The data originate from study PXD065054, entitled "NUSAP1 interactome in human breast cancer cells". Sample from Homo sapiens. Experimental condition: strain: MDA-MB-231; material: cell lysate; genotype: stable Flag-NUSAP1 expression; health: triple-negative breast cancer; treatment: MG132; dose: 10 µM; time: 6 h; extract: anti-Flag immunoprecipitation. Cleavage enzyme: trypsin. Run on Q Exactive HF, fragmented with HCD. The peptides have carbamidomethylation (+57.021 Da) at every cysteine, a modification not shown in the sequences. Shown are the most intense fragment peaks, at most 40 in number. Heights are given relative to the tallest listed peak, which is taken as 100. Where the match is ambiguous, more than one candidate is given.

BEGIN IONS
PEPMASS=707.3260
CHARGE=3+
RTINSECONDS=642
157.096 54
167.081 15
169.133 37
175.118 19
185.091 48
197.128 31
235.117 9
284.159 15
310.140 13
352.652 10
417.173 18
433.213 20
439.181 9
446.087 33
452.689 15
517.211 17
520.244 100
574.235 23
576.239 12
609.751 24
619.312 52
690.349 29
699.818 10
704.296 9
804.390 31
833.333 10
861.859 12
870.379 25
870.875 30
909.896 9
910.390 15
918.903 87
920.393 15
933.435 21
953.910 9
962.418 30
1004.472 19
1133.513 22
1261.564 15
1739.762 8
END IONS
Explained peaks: y1 (175.118), y4 (433.213), y5 (520.244), y6 (619.312), y7 (690.349), y8 (804.390), y9 (933.435), y10 (1004.472), y11 (1133.513), y12 (1261.564), y13²⁺ (699.818), y16 (1739.762), y16²⁺ (870.379), y17²⁺ (918.903), y18²⁺ (962.418), b2 (197.128), b3 (284.159), y16-NH3²⁺ (861.859), y17-H2O²⁺ (909.896), y17-NH3²⁺ (910.390), y18-NH3²⁺ (953.910), a2 (169.133), int PS-CO (157.096), int PS-H2O (167.081), int PS (185.091), int PPD (310.140), int PPDE (439.181), int PPDEH (576.239), int PPDEHQ (704.296), y16²⁺ 13C (870.875)
Top hit: VPSPPDEHQEAENAVSSGNR
Probability correct: 0.99
Could also be: none in contention
Calculated mass: 2118.9566 Da
Mass error: -0.2 ppm
Backbone bonds with an ion: 14 of 19
Protein's organism: Homo sapiens
Neutral mass: 2118.956 Da